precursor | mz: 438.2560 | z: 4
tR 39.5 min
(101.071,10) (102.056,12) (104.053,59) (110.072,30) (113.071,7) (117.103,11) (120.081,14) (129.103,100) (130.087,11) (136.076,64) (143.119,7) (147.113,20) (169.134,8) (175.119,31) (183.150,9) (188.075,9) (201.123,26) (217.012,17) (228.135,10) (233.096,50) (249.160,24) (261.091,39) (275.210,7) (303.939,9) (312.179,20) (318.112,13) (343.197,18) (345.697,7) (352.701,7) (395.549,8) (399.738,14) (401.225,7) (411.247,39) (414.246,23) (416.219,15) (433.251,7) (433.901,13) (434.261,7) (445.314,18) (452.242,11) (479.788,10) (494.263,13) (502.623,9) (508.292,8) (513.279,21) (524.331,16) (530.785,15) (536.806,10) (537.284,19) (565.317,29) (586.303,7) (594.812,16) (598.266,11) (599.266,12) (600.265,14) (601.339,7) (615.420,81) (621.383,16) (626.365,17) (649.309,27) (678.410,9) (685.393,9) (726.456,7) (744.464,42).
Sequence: VQHRLPVQNGPIVHR
Probability: 99%
Calculated monoisotopic mass: 1748.9911 Da; Protein: Synaptojanin-2-binding protein (Synj2bp, Q9D6K5); Protein positions: 96-110; Neutral mass: 1748.995 Da; Stretches of unproven order: V1-Q2, H3-Q8
Labelled peaks: imm. Q = 101.071, imm. H = 110.072, y1 = 175.119, b2 = 228.135, y2 = 312.179, y3 = 411.247, y8-NH3 2+ = 452.242, b8 2+ = 479.788, y13 3+ = 508.292, y4 = 524.331, b9 2+ = 536.806, b10 2+ = 565.317, y5 = 621.383, y6 = 678.410

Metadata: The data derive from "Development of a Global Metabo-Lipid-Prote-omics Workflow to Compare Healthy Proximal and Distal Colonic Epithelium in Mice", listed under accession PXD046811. Origin (species): Mus musculus. The sample was digested using trypsin. Fragmentation was carried out by HCD, with Q Exactive HF-X as the instrument.